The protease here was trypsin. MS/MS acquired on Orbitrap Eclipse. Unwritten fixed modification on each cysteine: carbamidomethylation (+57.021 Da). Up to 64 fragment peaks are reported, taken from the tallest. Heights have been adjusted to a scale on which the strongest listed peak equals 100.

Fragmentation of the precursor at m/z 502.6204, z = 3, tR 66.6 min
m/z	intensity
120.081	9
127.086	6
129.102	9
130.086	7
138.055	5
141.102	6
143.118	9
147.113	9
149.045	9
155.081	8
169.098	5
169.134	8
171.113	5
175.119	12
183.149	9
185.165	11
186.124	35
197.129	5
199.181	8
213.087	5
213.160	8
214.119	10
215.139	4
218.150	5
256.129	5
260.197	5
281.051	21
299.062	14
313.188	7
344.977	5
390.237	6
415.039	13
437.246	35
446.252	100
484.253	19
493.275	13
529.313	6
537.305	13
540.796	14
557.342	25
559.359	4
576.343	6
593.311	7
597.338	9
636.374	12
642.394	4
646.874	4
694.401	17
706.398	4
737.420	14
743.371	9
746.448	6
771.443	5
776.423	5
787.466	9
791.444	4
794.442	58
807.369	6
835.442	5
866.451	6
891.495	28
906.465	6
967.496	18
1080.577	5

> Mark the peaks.
175.119,y1
186.124,a2
214.119,b2
313.188,b3
484.253,y9²⁺
540.796,y10²⁺
557.342,y5
597.338,y11²⁺
646.874,y12²⁺
694.401,y6
794.442,b8-H2O
866.451,y8
967.496,y9
1080.577,y10

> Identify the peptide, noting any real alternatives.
{"NVVLITGDHPITAR": "99%"}
Probable second peptide in the scan: LPGTVFTAAK [z=2] - y1 147.113, y2 218.150, y4 390.237, y5 537.305, y6 636.374, y7 737.420, y9 891.495